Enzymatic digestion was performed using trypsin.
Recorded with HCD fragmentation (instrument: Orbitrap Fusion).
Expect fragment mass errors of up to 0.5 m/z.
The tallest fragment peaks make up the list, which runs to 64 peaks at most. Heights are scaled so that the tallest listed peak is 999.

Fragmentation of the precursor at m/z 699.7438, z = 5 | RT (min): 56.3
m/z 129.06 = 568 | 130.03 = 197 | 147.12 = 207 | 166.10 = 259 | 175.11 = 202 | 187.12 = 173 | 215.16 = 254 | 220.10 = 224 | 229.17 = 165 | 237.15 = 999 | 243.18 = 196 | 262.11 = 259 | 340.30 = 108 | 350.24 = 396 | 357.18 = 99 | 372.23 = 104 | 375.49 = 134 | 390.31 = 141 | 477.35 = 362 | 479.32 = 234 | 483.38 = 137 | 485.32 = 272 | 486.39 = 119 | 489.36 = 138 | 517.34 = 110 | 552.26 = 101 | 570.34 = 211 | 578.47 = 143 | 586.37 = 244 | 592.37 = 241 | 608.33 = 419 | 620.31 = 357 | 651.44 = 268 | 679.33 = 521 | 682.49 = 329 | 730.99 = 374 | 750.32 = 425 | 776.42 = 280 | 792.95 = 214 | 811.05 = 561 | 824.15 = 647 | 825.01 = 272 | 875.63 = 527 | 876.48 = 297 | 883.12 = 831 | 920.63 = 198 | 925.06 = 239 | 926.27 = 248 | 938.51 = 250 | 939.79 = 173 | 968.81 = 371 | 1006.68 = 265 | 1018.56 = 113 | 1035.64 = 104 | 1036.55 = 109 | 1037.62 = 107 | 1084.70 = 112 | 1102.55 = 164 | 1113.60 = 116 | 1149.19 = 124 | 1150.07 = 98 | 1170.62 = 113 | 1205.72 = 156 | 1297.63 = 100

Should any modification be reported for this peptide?
Modifications to report: none.

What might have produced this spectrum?
1. VHIEIGPDGRVTGEADVEFATHEDAVAAMSKDK [confident]

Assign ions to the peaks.
b2+ at 237.15, b25+++ at 883.12, b16++ at 824.15, y1-H2O+ at 129.06, y15++ at 811.05, y16++ at 875.63, y6+ at 679.33, y7+ at 750.32, y5+ at 608.33, b3+ at 350.24, b14++ at 730.99, y28+++ at 968.81, y4+ at 477.35, y12++ at 651.44, y2+ at 262.11, b5+ at 592.37, y17++ at 925.06, b4+ at 479.32, y1+ at 147.12, y9+ at 920.63, b27+++ at 939.79, y3+ at 390.31, y6++ at 340.30, y10+ at 1035.64, y3-H2O+ at 372.23

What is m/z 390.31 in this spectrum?
Identity of m/z 390.31: y3+ - the last 3 residues (KDK), charge 1+.

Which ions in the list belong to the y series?
y1, y2, y3, y4, y5, y6, y7, y9, y10, y12, y15, y16, y17 and y28.

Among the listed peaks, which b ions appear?
b2, b3, b4, b5, b14, b16, b25 and b27.

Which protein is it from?
Heterogeneous nuclear ribonucleoprotein H (HNRNPH1, P31943), residues 317 to 349.